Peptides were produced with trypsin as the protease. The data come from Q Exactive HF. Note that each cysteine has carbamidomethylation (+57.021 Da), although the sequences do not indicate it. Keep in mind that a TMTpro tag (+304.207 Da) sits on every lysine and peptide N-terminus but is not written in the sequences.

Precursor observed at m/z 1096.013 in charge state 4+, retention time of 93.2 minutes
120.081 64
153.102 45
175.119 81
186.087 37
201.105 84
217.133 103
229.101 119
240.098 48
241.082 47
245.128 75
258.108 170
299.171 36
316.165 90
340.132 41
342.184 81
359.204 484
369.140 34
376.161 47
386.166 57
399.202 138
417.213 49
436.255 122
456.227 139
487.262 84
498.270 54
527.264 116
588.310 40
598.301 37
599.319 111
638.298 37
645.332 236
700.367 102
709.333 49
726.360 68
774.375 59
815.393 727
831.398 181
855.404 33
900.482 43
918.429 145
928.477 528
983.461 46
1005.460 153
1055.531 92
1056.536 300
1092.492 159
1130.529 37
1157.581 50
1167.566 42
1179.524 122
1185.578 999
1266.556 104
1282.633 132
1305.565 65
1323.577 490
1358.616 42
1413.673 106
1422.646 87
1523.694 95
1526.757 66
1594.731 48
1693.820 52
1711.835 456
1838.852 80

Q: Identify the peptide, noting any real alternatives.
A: MYTDIQEPMLNAAQEQFGGNPFATVGSSSSSGEGTQPSR (99%)

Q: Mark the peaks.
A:
175.119	y1
359.204	y3
487.262	y4
588.310	y5
645.332	y6
774.375	y7
831.398	y8
918.429	y9
1005.460	y10
1092.492	y11
1179.524	y12
1266.556	y13
1323.577	y14
1422.646	y15
1523.694	y16
1594.731	y17
1838.852	y19
436.255	b1
599.319	b2
700.367	b3
815.393	b4
928.477	b5
1056.536	b6
1185.578	b7
1282.633	b8
1413.673	b9
1526.757	b10
1711.835	b12
1305.565	y14-18
1167.566	b7-18
1693.820	b12-18
900.482	a5
1157.581	a7
186.087	int(NA)
201.105	int(PM-28)
217.133	int(PF-28)
229.101	int(PM)
240.098	int(QE-18)
245.128	int(PF)
258.108	int(QE)
299.171	int(LNA)
316.165	int(PFA)
342.184	int(PML)
376.161	int(FGGN)
386.166	int(QEQ)
417.213	int(PFAT)
456.227	int(PMLN)
527.264	int(PMLNA)
598.301	int(PMLNAA)
120.081	imm(F)